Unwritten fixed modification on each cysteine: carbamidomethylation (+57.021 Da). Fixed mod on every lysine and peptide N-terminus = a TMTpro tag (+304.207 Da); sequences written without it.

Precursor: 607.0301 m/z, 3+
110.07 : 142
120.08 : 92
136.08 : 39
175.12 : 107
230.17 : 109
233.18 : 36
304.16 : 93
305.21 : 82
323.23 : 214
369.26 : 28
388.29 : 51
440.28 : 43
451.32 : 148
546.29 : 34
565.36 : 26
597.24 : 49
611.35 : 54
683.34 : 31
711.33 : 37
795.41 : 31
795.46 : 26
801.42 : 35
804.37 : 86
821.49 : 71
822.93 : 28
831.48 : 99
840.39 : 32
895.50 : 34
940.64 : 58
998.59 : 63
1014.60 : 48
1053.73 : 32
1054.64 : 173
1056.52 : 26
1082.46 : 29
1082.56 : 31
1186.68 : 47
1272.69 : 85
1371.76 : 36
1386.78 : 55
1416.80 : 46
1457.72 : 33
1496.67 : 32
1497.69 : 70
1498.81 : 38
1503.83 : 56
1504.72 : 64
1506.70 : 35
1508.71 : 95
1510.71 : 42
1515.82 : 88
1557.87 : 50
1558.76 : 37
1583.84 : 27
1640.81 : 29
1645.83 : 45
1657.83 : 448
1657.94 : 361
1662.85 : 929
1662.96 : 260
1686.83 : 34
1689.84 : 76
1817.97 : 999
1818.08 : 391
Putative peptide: KTCPICK
Reliability: 90%
Modifications: only the fixed ones; Molecular formula: C61[13C]21H142N14[15N]6O20S2; Theoretical neutral mass: 1818.0677 Da; Intensity explained: 7%; Bonds covered: 4 of 6; Source protein: E3 ubiquitin-protein ligase RNF167 (Rnf167, Q5XIL0); Position in protein: 266-272; Organism: Rattus norvegicus; Observed mass: 1818.068 Da; Stretches of unproven order: T2-C3, P4-I5
Labelled peaks: y1 (451.32), tag ion (305.21), y4 (821.49), b3 (998.59), y2 (611.35), y6 (1082.56), b1++ (369.26)

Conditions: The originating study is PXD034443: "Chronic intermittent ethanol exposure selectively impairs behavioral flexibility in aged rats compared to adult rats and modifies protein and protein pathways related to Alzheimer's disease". The origin of the sample is Rattus norvegicus. The enzyme used for digestion was trypsin. Instrument = Q Exactive HF.